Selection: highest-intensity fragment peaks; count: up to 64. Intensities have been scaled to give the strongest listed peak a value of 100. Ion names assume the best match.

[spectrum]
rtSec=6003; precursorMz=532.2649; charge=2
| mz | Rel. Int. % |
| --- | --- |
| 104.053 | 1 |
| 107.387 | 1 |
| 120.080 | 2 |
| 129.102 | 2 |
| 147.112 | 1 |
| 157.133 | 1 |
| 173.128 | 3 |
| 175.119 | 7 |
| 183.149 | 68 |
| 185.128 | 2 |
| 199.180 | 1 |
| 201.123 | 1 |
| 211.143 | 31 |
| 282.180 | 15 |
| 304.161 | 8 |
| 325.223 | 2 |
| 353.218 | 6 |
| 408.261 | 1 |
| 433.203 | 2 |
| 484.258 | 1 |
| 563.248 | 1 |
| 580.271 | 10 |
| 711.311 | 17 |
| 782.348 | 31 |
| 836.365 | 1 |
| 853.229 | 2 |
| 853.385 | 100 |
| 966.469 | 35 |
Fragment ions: {"104.053": "imm M", "120.080": "imm F", "157.133": "internal LA-28", "175.119": "y1", "183.149": "a2", "185.128": "internal LA", "211.143": "b2", "282.180": "b3", "304.161": "y2", "325.223": "a4", "353.218": "b4", "433.203": "y3", "484.258": "b5", "563.248": "y4-17", "580.271": "y4", "711.311": "y5", "782.348": "y6", "836.365": "y7-17", "853.385": "y7", "966.469": "y8"}
Interpretation: PLAAMFEER 0.99
Modified residues: none
Elemental formula: C47H74N12O14S
Theoretical neutral mass: 1062.5168 Da
Precursor mass error: -1.5 ppm
Explained intensity: 96%
Backbone bonds with an ion: 8 of 8
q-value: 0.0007
Measured neutral mass: 1062.515 Da
Order not fixed by the main ion series: none

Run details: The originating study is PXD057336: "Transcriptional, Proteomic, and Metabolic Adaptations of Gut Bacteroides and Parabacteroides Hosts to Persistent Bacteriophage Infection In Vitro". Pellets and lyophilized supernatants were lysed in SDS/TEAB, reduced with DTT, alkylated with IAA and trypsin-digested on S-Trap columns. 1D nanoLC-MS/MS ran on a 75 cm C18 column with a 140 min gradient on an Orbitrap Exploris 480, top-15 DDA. The digestion used trypsin. The mass spectrometer used was Orbitrap Exploris 480, with HCD as the fragmentation method.